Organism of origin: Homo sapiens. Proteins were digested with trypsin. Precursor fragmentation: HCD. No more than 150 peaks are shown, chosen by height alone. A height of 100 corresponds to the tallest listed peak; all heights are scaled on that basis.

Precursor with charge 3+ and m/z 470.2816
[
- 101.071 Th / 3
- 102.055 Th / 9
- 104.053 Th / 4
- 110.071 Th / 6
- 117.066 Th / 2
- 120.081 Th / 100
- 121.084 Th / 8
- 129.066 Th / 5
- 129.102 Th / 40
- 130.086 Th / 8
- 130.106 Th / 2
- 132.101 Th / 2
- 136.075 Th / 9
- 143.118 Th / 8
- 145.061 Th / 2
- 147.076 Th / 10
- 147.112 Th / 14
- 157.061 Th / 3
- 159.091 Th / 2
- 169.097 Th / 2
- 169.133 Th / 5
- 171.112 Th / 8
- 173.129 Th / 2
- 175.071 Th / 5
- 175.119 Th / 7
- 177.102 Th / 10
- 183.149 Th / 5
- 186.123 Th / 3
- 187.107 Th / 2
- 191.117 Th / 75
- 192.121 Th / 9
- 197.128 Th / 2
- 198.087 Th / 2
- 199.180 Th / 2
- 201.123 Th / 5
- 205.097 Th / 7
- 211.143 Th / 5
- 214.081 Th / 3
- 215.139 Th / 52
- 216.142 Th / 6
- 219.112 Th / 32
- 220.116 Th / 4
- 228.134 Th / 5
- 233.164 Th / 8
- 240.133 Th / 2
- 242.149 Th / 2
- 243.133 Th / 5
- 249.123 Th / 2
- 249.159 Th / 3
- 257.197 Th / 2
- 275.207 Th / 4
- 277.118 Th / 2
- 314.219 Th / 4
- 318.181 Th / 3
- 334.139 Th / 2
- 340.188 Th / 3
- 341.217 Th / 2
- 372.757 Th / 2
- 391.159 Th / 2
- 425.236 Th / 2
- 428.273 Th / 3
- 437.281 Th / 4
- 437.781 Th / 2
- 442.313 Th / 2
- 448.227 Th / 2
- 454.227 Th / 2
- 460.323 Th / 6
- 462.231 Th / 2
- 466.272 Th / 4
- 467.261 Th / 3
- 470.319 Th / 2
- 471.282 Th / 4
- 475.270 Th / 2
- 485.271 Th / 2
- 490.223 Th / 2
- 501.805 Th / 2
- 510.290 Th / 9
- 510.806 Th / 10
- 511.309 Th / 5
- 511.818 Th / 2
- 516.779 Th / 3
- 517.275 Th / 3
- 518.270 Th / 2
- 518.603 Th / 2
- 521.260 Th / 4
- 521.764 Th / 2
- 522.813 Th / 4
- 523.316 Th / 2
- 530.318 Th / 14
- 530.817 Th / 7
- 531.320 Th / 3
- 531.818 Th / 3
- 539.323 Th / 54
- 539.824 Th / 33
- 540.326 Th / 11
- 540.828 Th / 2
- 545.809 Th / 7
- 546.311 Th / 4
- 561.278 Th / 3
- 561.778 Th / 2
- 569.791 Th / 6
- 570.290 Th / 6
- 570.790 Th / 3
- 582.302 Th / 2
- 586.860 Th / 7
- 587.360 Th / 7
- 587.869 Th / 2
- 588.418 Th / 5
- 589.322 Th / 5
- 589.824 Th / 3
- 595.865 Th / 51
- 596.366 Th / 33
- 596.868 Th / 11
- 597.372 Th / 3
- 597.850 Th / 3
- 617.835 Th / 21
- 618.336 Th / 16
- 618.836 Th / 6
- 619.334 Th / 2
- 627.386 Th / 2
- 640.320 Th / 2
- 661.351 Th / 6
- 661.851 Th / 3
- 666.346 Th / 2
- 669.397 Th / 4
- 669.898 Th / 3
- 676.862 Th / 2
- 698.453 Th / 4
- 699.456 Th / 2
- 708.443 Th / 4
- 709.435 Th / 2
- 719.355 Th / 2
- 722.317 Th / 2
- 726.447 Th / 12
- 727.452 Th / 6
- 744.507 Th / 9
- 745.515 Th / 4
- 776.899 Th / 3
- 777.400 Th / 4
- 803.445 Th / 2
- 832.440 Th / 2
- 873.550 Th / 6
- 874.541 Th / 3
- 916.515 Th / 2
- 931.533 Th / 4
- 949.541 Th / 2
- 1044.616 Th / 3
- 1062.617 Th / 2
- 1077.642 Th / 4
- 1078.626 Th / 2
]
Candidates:
#1 AFIGFEGVKGKKK 0.99
Elemental formula: C67H109N17O16; Intensity explained: 61%; Protein's organism: Homo sapiens; Precursor neutral mass: 1407.823 Da; Order not shown by the fragments: G4-F5, G7-V8, G10-K11
Ion assignments: 120.081: immonium F | 191.117: a2 | 539.323: y10++ | 595.865: y11++ | 129.102: y1-H2O | 539.824: y10++ isotope | 596.366: y11++ isotope | 219.112: b2 | 147.112: y1 | 530.318: y10-H2O++ | 596.868: y11++ 2nd isotope | 540.326: y10++ 2nd isotope | 177.102: int(GF-CO) | 744.507: y7 | 192.121: a2 isotope | 102.055: immonium E | 121.084: immonium F isotope | 171.112: int(IG) | 130.086: y1-NH3 | 143.118: int(IG-CO) | 205.097: int(GF) | 530.817: y10-H2O++ isotope | 587.360: y11-H2O++ isotope | 586.860: y11-H2O++ | 460.323: y4 | 873.550: y8 | 588.418: y5 | 220.116: b2 isotope | 275.207: y2 | 745.515: y7 isotope | 314.219: int(KGK) | 1077.642: y10 | 437.281: y8++ | 669.397: y12++ | 318.181: int(FIG) | 186.123: int(KG) | 428.273: y8-H2O++ | 669.898: y12++ isotope | 597.372: y11++ 3rd isotope | 531.818: y10-H2O++ 3rd isotope | 531.320: y10-H2O++ 2nd isotope | 372.757: y7++ | 442.313: y4-H2O | 130.106: y1-H2O isotope | 518.270: b5-H2O | 334.139: int(GFE) | 437.781: y8++ isotope | 501.805: y9-H2O++ | 257.197: y2-H2O | 540.828: y10++ 3rd isotope | 249.123: int(FE-CO) | 277.118: int(FE) | 391.159: int(GFEG)